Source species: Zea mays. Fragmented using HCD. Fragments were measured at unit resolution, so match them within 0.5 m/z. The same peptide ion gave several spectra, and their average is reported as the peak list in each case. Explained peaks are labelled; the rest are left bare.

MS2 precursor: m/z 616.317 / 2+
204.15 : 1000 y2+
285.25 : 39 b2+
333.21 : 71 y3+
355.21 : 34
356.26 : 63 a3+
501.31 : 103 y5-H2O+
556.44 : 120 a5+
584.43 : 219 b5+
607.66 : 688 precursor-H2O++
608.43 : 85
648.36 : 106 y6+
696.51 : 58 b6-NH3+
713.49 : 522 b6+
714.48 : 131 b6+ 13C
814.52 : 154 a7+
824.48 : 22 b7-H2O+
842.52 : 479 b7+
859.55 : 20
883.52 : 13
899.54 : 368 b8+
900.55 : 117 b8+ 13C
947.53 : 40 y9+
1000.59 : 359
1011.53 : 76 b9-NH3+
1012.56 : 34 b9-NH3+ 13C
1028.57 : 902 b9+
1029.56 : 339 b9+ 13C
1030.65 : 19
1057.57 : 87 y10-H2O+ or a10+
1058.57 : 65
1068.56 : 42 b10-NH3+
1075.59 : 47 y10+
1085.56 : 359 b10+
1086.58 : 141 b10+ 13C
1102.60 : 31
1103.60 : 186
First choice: RQVSIEEGEGK
P(correct): 99%
Modified residues: none
Theoretical neutral mass: 1230.6204 Da
Bond coverage: 8 of 10
Order not fixed by the main ion series: V3-I5